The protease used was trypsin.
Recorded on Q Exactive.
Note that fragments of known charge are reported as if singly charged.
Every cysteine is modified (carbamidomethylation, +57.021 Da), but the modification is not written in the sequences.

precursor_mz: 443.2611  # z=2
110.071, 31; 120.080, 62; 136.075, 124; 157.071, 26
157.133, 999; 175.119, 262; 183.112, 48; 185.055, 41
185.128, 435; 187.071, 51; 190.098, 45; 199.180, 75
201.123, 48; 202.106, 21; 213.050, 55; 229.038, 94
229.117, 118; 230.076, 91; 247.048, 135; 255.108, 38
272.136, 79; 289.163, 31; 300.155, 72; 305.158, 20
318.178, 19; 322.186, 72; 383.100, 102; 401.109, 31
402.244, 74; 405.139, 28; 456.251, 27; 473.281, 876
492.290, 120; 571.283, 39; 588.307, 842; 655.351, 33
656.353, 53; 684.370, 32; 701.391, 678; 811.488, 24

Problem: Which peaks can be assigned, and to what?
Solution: 175.119 is y1 +R; 289.163 is y2 +N; 402.244 is y3 +L; 473.281 is y4 +A; 588.307 is y5 +D; 701.391 is y6 +I; 185.128 is b2 +AL; 272.136 is y2-17; 456.251 is y4-17; 571.283 is y5-17; 684.370 is y6-17; 157.133 is a2; 187.071 is internal DA; 201.123 is internal ID-28; 229.117 is internal ID; 300.155 is internal IDA

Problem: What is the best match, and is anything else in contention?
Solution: ALIDALNR (confidence 99%)

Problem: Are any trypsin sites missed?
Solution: There are none.